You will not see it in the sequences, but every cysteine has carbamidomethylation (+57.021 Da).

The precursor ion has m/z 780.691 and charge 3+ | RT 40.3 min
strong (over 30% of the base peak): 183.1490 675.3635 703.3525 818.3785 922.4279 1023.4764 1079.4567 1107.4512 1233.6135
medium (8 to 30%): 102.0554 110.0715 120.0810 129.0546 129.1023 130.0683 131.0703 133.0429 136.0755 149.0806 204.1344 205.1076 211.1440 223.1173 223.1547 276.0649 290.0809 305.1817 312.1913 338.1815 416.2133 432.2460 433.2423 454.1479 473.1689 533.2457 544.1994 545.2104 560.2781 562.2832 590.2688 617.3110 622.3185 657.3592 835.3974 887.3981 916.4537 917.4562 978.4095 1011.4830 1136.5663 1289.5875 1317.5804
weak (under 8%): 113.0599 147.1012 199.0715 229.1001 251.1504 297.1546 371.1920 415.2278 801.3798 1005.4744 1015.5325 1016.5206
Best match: GFRGN(deam)GIDCEPITSCLEQTGK, probability 0.95
Modified residues: deamidation on N5 | Elemental formula: C96H154N28O36S2 | Matched intensity: 73% | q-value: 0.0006 | Taxon: Homo sapiens | Measured neutral mass: 2339.051 Da
Assigned peaks: {"y2": 204.1344, "y3": 305.1817, "y4": 433.2423, "y5": 562.2832, "y6": 675.3635, "y7": 835.3974, "y8": 922.4279, "y9": 1023.4764, "y10": 1136.5663, "y11": 1233.6135, "y11^2": 617.3110, "b5": 533.2457, "b6": 590.2688, "b7": 703.3525, "b8": 818.3785, "b9": 978.4095, "b10": 1107.4512, "b12": 1317.5804, "y1-18": 129.1023, "y4-18": 415.2278, "y4-17": 416.2133, "y6-18": 657.3592, "y9-18": 1005.4744, "a10": 1079.4567, "a12": 1289.5875, "PI-28 internal": 183.1490, "PI internal": 211.1440, "DC internal": 276.0649, "CE internal": 290.0809, "PIT internal": 312.1913, "LEQ internal": 371.1920, "Imm-E": 102.0554, "Imm-F": 120.0810, "Imm-C(cam)": 133.0429}

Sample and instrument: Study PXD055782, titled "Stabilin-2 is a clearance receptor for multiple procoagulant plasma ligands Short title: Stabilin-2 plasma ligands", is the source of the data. The sample was prepared from Homo sapiens. Conditions of this sample: material: cultured cells incubated with human plasma; treatment: human plasma and biotin (TurboID proximity labeling); extract: streptavidin pull-down of biotinylated proteins. Proteolytic enzyme: trypsin. MS2 spectra: HCD, acquired on Q Exactive.